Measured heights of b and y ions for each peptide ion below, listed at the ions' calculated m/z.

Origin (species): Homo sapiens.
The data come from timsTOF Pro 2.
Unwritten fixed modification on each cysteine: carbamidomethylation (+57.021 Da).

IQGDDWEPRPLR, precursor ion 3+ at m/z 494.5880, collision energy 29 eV
684.836(0.34) y11(2+)
638.410(0.26) y5
620.807(0.77) y10(2+)
592.296(0.16) y9(2+)
534.783(1.00) y8(2+)
477.269(0.94) y7(2+)
385.256(0.14) y3
384.230(0.29) y6(2+)
319.708(0.88) y5(2+)
242.150(0.39) b2

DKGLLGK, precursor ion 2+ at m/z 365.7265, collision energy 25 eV
584.340(0.37) b6
527.319(0.57) b5
487.324(0.46) y5
301.151(0.76) b3
244.129(1.00) b2

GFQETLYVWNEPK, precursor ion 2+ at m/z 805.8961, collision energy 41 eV
1406.695(0.08) y11
1278.636(0.26) y10
1149.594(0.33) y9
1124.541(0.45) b9
1048.546(0.08) y8
935.462(0.40) y7
772.399(0.35) y6
676.330(0.09) b6
673.330(0.95) y5
563.246(0.10) b5
487.251(0.13) y4
462.198(0.62) b4
373.208(0.57) y3
333.156(0.45) b3
244.166(1.00) y2

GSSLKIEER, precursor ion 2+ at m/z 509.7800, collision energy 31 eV
874.499(0.11) y7
787.467(0.18) y6
715.398(0.05) b7
674.383(0.80) y5
586.356(0.05) b6
546.288(1.00) y4
473.272(0.01) b5
433.204(0.30) y3
345.177(0.06) b4
304.162(0.34) y2
232.093(0.04) b3

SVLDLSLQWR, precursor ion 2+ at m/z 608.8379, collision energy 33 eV
1030.568(0.39) y8
917.484(0.80) y7
802.457(0.17) y6
689.373(0.15) y5
602.341(0.67) y4
489.257(1.00) y3
361.198(0.70) y2

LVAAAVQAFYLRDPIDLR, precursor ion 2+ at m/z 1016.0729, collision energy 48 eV
1605.875(0.16) y13
1418.779(0.33) b13
1303.752(0.07) b12
884.495(0.07) y7
871.504(0.38) b9
613.367(1.00) y5
525.340(0.19) b6
403.230(0.07) y3
288.203(0.24) y2